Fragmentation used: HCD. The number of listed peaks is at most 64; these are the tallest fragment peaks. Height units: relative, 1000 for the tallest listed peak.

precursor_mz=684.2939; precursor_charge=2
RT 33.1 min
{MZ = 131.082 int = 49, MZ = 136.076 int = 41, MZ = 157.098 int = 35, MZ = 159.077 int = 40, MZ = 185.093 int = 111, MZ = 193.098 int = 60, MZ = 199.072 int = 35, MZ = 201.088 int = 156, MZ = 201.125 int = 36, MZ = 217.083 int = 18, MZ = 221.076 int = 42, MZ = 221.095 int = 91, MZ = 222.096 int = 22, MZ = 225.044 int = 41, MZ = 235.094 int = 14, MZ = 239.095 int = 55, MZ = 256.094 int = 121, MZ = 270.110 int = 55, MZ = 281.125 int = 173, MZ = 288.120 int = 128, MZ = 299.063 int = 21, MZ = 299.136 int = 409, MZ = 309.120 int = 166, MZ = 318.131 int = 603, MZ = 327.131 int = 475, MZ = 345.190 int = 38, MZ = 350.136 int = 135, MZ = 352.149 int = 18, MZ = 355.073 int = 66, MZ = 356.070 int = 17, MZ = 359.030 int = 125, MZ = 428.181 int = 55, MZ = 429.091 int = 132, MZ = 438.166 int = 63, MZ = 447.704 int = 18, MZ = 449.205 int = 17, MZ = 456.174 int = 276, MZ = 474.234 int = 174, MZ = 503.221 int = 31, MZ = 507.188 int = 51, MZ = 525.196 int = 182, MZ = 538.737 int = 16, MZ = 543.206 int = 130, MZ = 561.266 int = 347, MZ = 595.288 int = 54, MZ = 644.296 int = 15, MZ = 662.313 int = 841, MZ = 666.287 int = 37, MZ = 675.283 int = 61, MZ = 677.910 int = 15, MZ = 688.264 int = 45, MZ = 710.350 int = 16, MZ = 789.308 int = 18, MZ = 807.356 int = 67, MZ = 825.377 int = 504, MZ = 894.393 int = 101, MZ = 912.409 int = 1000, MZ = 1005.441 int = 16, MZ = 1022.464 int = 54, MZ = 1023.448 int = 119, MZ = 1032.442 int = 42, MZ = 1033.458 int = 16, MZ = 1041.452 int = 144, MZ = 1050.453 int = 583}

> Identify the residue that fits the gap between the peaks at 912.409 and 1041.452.
The difference is 129.043, which corresponds to glutamate (E), residue mass 129.043.

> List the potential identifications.
* [Gln->pyro-Glu]-QGSAESYTSRPSD 0.99

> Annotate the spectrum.
131.08 -> SA-CO internal, 136.08 -> imm Y, 157.10 -> PS-CO internal, 159.08 -> SA internal, 185.09 -> PS internal, 199.07 -> ES-H2O internal, 201.09 -> AE internal, 217.08 -> ES internal, 221.08 -> y2+, 256.09 -> b3+, 270.11 -> SAE-H2O internal, 288.12 -> SAE internal, 299.14 -> a4+, 309.12 -> b4-H2O+, 318.13 -> y3+, 327.13 -> b4+, 345.19 -> TSR internal, 352.15 -> SYT internal, 428.18 -> a5+, 438.17 -> b5-H2O+, 447.70 -> y8-H2O++, 456.17 -> b5+, 474.23 -> y4+, 525.20 -> b6-H2O+, 543.21 -> b6+, 561.27 -> y5+, 644.30 -> y6-H2O+, 662.31 -> y6+, 675.28 -> parent-H2O++, 688.26 -> b7-H2O+, 789.31 -> b8-H2O+, 825.38 -> y7+, 894.39 -> y8-H2O+, 912.41 -> y8+, 1022.46 -> a10+, 1023.45 -> y9-H2O+, 1032.44 -> b10-H2O+, 1041.45 -> y9+, 1050.45 -> b10+

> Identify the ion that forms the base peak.
The signal at m/z 912.409 is annotated y8+: the last 8 residues (SYTSRPSD), charge 1+.

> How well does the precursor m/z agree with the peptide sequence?
Theoretical m/z 684.2891; mass error +7.0 ppm.